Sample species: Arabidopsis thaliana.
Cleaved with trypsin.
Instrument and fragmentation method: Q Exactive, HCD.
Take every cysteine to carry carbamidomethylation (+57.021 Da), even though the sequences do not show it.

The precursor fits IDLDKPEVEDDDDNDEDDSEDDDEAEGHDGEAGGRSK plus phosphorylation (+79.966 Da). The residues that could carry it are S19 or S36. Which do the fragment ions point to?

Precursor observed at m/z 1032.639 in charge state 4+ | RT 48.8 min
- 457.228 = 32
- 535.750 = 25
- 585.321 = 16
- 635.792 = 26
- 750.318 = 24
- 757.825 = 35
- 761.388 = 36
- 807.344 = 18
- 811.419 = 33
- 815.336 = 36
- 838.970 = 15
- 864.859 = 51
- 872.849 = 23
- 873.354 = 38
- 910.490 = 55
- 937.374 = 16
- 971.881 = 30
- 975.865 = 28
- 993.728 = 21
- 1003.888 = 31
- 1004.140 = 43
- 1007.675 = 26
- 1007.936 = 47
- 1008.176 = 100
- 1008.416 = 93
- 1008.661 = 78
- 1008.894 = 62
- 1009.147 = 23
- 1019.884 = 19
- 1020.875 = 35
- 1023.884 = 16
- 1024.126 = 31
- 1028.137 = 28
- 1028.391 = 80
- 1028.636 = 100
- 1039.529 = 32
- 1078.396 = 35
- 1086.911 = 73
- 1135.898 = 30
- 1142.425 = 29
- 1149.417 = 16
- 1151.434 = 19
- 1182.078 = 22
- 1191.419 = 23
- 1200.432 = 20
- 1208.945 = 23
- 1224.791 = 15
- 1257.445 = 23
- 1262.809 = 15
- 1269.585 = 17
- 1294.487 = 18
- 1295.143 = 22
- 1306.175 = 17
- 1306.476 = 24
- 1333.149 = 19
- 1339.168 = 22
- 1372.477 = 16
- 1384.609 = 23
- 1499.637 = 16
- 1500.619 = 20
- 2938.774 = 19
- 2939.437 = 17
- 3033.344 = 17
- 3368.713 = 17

The site of modification is S19; the peptide is IDLDKPEVEDDDDNDEDDS[Phospho]EDDDEAEGHDGEAGGRSK. The assignment to S19 agrees with y15++ at 757.825, y8 at 761.388 and y16++ at 815.336, while the assignment to S36 does not.

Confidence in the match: 99%
Ion assignments:
761.388	y8
535.750	y11++
635.792	y13++
757.825	y15++
815.336	y16++
872.849	y17++
937.374	y18++
1020.875	y19++
1078.396	y20++
1135.898	y21++
1200.432	y22++
838.970	y23+++
1372.477	y25++
457.228	b4
585.321	b5
811.419	b7
910.490	b8
1039.529	b9
1269.585	b11
1384.609	b12
1499.637	b13
750.318	b13++
807.344	b14++
864.859	b15++
971.881	y19-H3PO4++
1086.911	y21-H3PO4++
1151.434	y22-H3PO4++
1191.419	y22-H2O++
1208.945	y23-H3PO4++
1028.137	parent-H2O++++
1028.391	parent-NH3++++
873.354	y17++ isotope
1028.636	parent-NH3++++ isotope